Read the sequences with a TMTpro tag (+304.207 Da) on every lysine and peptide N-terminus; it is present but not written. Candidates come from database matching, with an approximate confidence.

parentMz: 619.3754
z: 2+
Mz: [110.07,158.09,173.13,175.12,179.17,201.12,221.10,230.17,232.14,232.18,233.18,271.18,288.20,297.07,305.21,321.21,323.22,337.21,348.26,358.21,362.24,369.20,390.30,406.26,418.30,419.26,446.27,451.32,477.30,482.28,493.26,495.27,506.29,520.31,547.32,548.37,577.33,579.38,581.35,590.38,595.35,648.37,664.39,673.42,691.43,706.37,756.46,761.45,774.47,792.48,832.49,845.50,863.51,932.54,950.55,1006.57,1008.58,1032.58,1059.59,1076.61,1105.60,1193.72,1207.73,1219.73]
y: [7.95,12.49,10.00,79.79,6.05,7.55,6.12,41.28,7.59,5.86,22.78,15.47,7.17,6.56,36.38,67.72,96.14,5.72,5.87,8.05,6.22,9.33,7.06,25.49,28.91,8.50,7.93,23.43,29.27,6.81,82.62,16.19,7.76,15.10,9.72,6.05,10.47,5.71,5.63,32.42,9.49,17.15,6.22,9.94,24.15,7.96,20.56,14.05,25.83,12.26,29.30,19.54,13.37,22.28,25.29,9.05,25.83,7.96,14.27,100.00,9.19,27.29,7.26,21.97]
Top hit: TAITTASIR
Probability correct: 0.99
Elemental formula: C47[13C]7H97N13[15N]2O17
Matched intensity: 37%
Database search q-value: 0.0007
Protein's organism: Mus musculus
Observed mass: 1236.736 Da
Labelled peaks:
- y1, 175.12
- intact tag, 305.21
- b3, 590.38
- y8, 832.49
- b2, 477.30
- b5-H2O, 774.47
- b1, 406.26
- b7, 950.55
- b4, 691.43
- b7-H2O, 932.54
- b6-H2O, 845.50
- y6, 648.37
- y2-NH3, 271.18
- y7, 761.45
- b6, 863.51
- y1-NH3, 158.09
- b5, 792.48
- b4-H2O, 673.42
- y5, 547.32
- y3-NH3, 358.21
- y4, 446.27
- y2, 288.20

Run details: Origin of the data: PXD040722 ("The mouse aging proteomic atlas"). The specimen is from Mus musculus. Recorded for this sample: strain: C57BL/6J; genotype: wild type; mixed in run: ages 6, 15, 24 and 30 months. Digestion enzyme: trypsin. Acquired on Orbitrap Fusion Lumos.